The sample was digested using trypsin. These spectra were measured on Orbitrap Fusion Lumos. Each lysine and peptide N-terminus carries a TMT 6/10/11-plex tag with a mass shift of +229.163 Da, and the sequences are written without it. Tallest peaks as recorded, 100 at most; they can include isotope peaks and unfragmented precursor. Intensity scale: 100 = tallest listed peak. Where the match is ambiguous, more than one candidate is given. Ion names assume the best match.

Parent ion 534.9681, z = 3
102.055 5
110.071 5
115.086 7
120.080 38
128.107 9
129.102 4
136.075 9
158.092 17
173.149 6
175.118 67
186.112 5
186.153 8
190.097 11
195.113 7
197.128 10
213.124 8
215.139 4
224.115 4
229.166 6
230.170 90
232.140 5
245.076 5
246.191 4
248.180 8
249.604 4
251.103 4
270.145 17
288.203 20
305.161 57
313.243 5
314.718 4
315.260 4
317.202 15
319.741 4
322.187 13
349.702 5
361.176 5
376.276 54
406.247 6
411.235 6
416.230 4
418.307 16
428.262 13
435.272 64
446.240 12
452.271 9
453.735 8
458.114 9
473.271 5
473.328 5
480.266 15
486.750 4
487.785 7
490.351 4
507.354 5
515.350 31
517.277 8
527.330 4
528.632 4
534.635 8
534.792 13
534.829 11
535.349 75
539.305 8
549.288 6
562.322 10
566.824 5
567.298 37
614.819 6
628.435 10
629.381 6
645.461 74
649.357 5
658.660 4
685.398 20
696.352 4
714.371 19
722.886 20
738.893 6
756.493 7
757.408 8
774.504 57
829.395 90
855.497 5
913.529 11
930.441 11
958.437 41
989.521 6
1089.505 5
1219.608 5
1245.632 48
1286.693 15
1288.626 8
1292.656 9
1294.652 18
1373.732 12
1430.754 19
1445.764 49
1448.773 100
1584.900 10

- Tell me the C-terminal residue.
  K, lysine.

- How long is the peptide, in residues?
  The peptide has 9 residues.

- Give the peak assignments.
  y_1+ +K at 376.276, y_3+ +IR at 645.461, y_4+ +E at 774.504, y_7++ +SFD at 562.322, y_8+ +Y at 1286.693, b_1+ +S at 317.202, b_2+ +Y at 480.266, b_3+ +S at 567.298, b_4+ +F at 714.371, b_5+ +D at 829.395, b_6+ +E at 958.437, y_2-NH3+ at 515.350, y_3-NH3+ at 628.435, y_3-NH3++ at 314.718, y_4-H2O+ at 756.493, b_3-H2O+ at 549.288, b_4-H2O+ at 696.352, a_2+ at 452.271, a_3+ at 539.305, a_6+ at 930.441, E immonium at 102.055, F immonium at 120.080, Y immonium at 136.075, cleaved tag at 230.170

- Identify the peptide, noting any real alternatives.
  SYSFDEIRK
Confidence in the match: 99%

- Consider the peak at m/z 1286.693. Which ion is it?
  The ion y_8+ gives the peak at m/z 1286.693; it corresponds to the last 8 residues (YSFDEIRK), charge 1+.

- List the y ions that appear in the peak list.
  y1, y3, y4, y7 and y8.

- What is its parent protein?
  Nicotinamide phosphoribosyltransferase (A0A8C0SJE0), residues 606 to 614; the same sequence is also encoded elsewhere (other genes: 4).

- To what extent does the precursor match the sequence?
  Calculation gives m/z 534.9679, hence an error of +0.4 ppm.